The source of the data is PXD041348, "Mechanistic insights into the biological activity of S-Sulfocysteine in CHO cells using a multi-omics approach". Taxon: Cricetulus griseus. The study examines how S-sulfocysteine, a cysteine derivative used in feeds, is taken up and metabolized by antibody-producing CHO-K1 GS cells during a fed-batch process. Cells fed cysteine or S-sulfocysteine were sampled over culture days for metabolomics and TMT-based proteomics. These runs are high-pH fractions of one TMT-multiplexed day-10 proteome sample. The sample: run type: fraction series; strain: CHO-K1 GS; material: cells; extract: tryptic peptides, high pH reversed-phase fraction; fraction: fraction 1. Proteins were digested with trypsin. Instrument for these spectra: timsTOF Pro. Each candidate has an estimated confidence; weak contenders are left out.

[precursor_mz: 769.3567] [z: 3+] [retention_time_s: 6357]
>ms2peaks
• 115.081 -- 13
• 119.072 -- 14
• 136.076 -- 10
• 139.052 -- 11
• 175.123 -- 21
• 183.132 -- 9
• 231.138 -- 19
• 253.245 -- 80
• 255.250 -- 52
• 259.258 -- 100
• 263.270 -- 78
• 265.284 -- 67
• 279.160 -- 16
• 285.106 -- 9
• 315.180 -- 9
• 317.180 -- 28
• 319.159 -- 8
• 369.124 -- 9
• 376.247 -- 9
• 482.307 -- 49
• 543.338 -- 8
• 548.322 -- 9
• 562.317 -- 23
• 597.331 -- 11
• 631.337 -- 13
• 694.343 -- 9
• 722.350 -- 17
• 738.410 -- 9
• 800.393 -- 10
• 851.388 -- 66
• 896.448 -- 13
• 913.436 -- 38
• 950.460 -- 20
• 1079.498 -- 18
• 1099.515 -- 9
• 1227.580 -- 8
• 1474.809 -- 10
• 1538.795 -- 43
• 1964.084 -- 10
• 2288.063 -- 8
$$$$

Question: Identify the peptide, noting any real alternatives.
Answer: (+304.21)-AADC(+57.02)EVEQWNSDDPIPR
Estimated probability: 0.99

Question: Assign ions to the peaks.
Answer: 376.247 -> b_1+, 482.307 -> y_4+, 562.317 -> b_3+, 597.331 -> y_5+, 694.343 -> y_6-H2O+, 722.350 -> b_4+, 851.388 -> b_5+, 913.436 -> y_8+, 950.460 -> b_6+, 1079.498 -> b_7+, 1099.515 -> y_9+, 1227.580 -> y_10+

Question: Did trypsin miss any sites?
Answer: No, none.

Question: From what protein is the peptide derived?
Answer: Glyoxylate reductase/hydroxypyruvate reductase (Grhpr, A0A3L7I372), residues 26 to 42.